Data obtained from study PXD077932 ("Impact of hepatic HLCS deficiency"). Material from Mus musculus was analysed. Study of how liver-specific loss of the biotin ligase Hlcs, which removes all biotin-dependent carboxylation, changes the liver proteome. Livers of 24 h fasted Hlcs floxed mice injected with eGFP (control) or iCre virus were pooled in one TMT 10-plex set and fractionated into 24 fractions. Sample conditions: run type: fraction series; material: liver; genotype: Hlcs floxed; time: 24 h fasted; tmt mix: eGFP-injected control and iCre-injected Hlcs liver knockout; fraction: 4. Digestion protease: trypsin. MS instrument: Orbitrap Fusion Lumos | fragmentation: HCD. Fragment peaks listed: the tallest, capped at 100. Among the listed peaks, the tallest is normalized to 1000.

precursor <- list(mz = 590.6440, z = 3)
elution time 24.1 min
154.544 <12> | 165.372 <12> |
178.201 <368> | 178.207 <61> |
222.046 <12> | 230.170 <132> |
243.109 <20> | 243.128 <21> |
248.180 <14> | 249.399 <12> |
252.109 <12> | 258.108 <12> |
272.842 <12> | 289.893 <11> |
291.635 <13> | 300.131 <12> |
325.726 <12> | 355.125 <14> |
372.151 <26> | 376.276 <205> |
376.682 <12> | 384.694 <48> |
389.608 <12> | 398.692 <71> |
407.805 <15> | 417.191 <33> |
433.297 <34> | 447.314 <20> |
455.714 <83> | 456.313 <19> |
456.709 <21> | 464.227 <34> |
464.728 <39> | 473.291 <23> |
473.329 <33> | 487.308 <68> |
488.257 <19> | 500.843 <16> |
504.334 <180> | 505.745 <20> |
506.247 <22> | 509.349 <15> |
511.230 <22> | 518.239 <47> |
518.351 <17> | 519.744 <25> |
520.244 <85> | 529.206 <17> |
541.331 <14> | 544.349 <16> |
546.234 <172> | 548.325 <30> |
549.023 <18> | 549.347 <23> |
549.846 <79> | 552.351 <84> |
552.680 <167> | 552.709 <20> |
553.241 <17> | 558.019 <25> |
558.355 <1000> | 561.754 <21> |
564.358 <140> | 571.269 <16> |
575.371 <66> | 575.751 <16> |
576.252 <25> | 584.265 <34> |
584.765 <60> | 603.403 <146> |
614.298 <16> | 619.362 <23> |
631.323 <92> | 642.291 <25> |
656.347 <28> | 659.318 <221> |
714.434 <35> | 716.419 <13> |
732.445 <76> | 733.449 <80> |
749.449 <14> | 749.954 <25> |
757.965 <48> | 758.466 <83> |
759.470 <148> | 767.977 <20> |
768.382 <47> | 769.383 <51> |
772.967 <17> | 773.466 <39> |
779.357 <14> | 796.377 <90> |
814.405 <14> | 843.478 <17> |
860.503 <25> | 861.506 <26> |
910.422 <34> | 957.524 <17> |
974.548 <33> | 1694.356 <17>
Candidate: RMEELHNQEVQK[TMT6plex]
Certainty: 0.99
Calculated mass: 1768.9093 Da | Precursor mass error: +0.5 ppm | Matched intensity: 36% | Cleavages seen: 9 of 11 | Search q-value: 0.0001 | From protein: Non-POU domain-containing octamer-binding protein (Nono, Q99K48) | Species: Mus musculus | Observed mass: 1768.910 Da | Residues whose order the peaks leave open: R1-E3
Fragment annotation: 376.28 -> y1; 504.33 -> y2; 603.40 -> y3; 732.45 -> y4; 860.50 -> y5; 974.55 -> y6; 417.19 -> b3; 546.23 -> b4; 659.32 -> b5; 796.38 -> b6; 398.69 -> b6++; 910.42 -> b7; 455.71 -> b7++; 519.74 -> b8++; 584.27 -> b9++; 487.31 -> y2-NH3; 714.43 -> y4-H2O; 843.48 -> y5-NH3; 957.52 -> y6-NH3; 529.21 -> b4-NH3; 642.29 -> b5-NH3; 779.36 -> b6-NH3; 511.23 -> b8-NH3++; 575.75 -> b9-NH3++; 518.24 -> a4; 631.32 -> a5; 768.38 -> a6; 372.15 -> NQE internal; 230.17 -> whole tag; 861.51 -> y5 isotope